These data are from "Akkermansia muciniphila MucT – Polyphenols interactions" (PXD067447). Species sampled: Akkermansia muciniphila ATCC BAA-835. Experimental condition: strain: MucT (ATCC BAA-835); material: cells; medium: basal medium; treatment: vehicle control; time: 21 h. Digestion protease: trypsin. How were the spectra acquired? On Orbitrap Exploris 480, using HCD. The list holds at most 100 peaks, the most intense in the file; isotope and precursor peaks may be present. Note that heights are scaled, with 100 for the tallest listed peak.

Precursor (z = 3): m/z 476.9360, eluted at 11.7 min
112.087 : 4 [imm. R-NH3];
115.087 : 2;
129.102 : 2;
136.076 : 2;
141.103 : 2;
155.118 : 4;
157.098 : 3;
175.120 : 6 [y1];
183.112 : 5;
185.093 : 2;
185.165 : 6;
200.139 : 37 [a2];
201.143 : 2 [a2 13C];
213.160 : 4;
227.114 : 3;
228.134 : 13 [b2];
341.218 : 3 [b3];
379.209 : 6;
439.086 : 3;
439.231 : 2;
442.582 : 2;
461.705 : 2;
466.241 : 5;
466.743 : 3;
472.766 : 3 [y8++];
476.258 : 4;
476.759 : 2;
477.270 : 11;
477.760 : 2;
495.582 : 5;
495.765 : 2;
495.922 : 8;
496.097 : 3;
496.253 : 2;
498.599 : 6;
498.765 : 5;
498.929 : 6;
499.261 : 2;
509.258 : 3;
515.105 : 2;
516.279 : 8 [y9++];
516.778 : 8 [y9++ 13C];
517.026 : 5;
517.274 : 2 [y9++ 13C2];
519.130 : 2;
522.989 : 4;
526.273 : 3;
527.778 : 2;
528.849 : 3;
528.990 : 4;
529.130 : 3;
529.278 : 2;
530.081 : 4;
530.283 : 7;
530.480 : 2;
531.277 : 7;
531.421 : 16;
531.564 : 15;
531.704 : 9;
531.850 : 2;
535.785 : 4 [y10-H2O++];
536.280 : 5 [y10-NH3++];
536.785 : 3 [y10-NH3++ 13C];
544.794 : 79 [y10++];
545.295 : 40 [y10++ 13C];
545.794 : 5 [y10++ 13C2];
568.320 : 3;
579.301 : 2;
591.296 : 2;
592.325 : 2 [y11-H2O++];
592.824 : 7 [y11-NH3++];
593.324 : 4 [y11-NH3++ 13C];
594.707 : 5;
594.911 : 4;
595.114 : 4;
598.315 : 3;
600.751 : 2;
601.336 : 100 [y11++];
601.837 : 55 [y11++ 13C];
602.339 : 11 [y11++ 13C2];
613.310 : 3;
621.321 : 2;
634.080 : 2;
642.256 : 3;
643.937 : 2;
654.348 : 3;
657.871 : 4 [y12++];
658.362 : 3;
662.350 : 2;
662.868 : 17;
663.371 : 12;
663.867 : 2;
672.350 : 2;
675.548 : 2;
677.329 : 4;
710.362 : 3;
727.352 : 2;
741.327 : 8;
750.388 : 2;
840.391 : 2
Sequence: NLIGSGGREEKIR (99%)
Mods: none
Chemical formula: C59H105N21O20
Calculated monoisotopic mass: 1427.7845 Da
Precursor mass error: +1.2 ppm
Matched intensity: 57%
Bond coverage: 6 of 12
Residues whose order the peaks leave open: G6-I12